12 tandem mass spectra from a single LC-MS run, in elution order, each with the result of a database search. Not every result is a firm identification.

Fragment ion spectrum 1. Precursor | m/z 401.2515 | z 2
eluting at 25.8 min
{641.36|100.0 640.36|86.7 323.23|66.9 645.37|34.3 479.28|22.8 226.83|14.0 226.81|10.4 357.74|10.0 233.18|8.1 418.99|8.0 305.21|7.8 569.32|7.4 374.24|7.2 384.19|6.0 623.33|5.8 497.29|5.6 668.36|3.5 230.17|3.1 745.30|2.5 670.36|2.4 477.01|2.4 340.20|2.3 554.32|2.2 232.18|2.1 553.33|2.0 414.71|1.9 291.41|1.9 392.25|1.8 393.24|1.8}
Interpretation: none found

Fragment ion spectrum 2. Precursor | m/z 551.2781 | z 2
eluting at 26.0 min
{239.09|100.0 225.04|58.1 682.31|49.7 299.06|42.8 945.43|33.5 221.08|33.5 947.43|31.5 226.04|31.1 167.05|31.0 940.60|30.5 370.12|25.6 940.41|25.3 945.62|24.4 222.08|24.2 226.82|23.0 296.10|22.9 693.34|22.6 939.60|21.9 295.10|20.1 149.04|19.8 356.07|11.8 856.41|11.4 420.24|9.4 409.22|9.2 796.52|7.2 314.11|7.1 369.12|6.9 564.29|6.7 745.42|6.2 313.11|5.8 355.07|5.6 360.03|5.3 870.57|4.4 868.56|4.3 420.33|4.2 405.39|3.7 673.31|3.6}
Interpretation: no confident match

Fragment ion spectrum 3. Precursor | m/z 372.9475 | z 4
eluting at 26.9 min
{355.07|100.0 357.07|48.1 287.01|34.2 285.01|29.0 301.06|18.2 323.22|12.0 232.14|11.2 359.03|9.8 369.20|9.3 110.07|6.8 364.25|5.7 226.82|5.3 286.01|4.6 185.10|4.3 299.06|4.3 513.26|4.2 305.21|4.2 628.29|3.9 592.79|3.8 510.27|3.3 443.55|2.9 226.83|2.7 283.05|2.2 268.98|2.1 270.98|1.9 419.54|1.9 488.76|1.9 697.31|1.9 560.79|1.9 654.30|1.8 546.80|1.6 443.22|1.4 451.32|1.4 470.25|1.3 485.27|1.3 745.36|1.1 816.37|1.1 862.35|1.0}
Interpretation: none found

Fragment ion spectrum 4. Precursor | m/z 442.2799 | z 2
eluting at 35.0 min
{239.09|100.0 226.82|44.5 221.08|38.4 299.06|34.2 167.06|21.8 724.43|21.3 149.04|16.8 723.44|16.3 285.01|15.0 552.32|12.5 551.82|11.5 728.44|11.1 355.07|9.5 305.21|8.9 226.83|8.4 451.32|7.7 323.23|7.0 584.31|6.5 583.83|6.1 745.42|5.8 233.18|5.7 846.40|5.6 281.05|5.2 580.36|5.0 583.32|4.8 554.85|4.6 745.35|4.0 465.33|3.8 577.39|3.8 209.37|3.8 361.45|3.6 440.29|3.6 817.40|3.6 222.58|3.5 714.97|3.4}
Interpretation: none found

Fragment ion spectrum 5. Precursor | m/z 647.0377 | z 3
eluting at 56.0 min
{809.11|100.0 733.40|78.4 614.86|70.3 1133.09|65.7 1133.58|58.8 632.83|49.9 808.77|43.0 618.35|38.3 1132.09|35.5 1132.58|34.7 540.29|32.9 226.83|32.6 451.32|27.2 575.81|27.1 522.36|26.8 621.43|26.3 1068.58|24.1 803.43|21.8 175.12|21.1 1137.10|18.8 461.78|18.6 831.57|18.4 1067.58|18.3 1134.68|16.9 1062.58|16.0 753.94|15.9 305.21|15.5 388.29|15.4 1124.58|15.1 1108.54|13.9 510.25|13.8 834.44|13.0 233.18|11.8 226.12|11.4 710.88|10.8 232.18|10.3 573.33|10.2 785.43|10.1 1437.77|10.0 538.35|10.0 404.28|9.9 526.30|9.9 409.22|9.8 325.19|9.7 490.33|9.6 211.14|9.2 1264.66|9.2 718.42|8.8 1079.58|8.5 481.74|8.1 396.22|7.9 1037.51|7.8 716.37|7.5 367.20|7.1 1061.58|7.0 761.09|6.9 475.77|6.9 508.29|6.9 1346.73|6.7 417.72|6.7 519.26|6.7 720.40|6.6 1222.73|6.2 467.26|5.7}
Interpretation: no confident match

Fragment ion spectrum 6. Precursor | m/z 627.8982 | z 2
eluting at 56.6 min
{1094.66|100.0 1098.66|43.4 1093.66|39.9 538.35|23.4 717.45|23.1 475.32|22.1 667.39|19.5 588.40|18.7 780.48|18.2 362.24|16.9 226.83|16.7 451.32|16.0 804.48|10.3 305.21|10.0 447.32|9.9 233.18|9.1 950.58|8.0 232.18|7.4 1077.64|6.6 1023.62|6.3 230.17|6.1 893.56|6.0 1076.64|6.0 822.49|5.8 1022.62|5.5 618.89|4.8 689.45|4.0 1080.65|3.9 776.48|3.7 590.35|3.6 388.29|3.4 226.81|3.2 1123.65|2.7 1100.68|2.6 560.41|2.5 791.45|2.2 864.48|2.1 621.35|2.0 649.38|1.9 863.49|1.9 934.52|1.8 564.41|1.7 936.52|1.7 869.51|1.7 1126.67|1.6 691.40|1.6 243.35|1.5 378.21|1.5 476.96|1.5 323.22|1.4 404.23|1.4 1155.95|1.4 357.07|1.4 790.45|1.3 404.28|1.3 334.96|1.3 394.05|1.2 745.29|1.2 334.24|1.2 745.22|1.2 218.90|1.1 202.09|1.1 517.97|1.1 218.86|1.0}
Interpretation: none found

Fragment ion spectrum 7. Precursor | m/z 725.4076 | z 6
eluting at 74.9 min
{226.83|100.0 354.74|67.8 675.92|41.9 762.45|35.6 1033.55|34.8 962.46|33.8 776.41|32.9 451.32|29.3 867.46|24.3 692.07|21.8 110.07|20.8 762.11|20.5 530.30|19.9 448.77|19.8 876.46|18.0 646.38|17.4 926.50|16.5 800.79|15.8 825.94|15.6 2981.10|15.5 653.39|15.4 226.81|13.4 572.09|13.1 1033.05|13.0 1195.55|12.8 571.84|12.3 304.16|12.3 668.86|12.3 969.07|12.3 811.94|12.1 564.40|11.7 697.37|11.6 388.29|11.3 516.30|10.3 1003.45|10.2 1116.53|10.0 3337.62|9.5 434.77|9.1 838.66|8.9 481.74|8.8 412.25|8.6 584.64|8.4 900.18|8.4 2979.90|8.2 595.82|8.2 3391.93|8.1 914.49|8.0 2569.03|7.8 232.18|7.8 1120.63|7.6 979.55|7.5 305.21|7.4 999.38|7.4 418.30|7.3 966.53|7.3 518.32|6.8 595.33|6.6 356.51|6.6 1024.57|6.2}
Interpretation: (+304.21)-LGERDNISFGTGVTVVDPLHGDIVK(+304.21)PAQDTRK(+304.21) 90%
Precursor mass error: -3.4 ppm
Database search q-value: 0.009
Interpreted peaks:
{226.83|100.0[n/a] 354.74|67.8[y3 2+] 675.92|41.9[n/a] 762.45|35.6[n/a] 1033.55|34.8[n/a] 962.46|33.8[n/a] 776.41|32.9[b12 2+] 451.32|29.3[y1] 867.46|24.3[b14-H2O 2+] 692.07|21.8[n/a] 110.07|20.8[Imm-H] 762.11|20.5[n/a] 530.30|19.9[n/a] 448.77|19.8[n/a] 876.46|18.0[b14 2+] 646.38|17.4[n/a] 926.50|16.5[n/a] 800.79|15.8[n/a] 825.94|15.6[b13 2+] 2981.10|15.5[n/a] 653.39|15.4[n/a] 226.81|13.4[n/a] 572.09|13.1[n/a] 1033.05|13.0[b17 2+] 1195.55|12.8[n/a] 571.84|12.3[n/a] 304.16|12.3[n/a] 668.86|12.3[b9 2+] 969.07|12.3[n/a] 811.94|12.1[n/a] 564.40|11.7[n/a] 697.37|11.6[b10 2+] 388.29|11.3[n/a] 516.30|10.3[n/a] 1003.45|10.2[n/a] 1116.53|10.0[n/a] 3337.62|9.5[n/a] 434.77|9.1[n/a] 838.66|8.9[n/a] 481.74|8.8[n/a] 412.25|8.6[y4 2+] 584.64|8.4[n/a] 900.18|8.4[n/a] 2979.90|8.2[n/a] 595.82|8.2[n/a] 3391.93|8.1[n/a] 914.49|8.0[n/a] 2569.03|7.8[n/a] 232.18|7.8[n/a] 1120.63|7.6[n/a] 979.55|7.5[n/a] 305.21|7.4[cleaved tag] 999.38|7.4[n/a] 418.30|7.3[b1] 966.53|7.3[b16-H2O 2+] 518.32|6.8[n/a] 595.33|6.6[b8 2+] 356.51|6.6[n/a] 1024.57|6.2[n/a]}

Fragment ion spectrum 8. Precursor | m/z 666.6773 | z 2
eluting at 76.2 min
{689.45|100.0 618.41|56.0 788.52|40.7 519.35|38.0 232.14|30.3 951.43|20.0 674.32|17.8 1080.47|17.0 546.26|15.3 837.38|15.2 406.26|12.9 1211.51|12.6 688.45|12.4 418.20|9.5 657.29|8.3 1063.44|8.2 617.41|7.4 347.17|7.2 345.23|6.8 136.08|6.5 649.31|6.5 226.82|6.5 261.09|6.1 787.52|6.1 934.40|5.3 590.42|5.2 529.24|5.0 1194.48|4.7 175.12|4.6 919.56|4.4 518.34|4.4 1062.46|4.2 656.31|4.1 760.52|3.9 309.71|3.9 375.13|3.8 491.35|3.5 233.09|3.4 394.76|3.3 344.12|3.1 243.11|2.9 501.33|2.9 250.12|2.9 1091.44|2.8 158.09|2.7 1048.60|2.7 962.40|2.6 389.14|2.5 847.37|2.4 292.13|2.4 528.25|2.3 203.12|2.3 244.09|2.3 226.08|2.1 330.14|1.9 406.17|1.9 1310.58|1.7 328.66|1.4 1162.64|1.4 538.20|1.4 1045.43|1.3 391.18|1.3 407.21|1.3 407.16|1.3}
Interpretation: none found
A peptide near this m/z would explain some peaks: (+304.21)-TLVAVMENYQQADGR (3+, m/z 667.01): y1 175.12, y2 232.14, y3 347.17, y4 418.20, b2 519.35, y5 546.26, b3 618.41, y6 674.32, b4 689.45, b5 788.52, y7 837.38, b6 919.56, y8 951.43, b7 1048.60, y9 1080.47, b8 1162.64, y10 1211.51, y11 1310.58

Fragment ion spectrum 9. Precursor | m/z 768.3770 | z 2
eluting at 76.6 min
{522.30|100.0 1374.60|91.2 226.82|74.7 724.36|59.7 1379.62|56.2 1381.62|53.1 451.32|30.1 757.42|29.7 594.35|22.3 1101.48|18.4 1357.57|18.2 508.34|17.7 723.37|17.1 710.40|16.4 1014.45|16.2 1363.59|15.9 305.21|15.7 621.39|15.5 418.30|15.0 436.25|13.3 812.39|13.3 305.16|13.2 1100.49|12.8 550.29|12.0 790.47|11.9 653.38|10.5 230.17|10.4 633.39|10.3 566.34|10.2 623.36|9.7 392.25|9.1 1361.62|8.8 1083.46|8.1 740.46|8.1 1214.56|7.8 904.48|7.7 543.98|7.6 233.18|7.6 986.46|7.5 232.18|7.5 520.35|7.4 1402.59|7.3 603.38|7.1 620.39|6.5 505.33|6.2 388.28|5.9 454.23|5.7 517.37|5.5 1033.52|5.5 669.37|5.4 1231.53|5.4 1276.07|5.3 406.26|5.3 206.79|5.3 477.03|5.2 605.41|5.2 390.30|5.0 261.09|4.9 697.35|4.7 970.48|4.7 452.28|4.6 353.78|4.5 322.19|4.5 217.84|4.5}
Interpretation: not identified

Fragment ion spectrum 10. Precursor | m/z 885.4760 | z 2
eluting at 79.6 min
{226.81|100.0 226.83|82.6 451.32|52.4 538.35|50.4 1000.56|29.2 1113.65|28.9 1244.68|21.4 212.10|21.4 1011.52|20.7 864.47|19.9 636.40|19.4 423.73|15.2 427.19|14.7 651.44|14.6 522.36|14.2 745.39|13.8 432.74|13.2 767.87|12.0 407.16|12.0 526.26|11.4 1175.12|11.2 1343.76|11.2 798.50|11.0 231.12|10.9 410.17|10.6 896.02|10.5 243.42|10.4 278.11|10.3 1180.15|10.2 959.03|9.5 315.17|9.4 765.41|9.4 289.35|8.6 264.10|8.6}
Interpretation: no peptide assigned

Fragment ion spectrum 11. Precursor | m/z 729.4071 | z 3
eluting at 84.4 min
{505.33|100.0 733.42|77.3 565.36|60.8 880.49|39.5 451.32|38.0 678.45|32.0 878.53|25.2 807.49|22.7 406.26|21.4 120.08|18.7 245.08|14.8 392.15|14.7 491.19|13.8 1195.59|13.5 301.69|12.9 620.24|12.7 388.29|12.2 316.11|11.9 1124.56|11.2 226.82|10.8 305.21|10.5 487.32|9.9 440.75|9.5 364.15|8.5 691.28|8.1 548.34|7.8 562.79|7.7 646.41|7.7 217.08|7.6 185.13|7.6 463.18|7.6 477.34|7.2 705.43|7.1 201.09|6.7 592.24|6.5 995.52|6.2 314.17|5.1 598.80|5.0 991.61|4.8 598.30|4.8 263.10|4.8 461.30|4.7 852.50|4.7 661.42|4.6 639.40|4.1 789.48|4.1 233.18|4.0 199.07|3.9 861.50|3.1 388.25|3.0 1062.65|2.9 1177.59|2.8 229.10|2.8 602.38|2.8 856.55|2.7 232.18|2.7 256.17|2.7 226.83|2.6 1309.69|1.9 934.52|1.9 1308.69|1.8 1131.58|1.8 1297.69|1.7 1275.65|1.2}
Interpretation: no reliable match

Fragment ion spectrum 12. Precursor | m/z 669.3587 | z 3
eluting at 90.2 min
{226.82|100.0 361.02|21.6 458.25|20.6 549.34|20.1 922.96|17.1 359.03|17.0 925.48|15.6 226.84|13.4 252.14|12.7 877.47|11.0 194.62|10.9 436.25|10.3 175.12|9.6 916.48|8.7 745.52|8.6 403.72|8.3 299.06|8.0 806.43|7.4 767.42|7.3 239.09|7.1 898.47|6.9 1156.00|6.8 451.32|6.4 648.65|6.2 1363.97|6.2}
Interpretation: unknown

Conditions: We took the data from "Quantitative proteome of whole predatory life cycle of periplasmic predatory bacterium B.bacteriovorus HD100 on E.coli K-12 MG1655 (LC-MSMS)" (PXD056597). This one is from Bdellovibrio bacteriovorus HD100. Recorded for this sample: strain: HD100 and K-12 MG1655; material: cell pellet; genotype: wild type; medium: Ca/HEPES buffer. Cleaved with trypsin. Analysis was carried out on Orbitrap Fusion Lumos.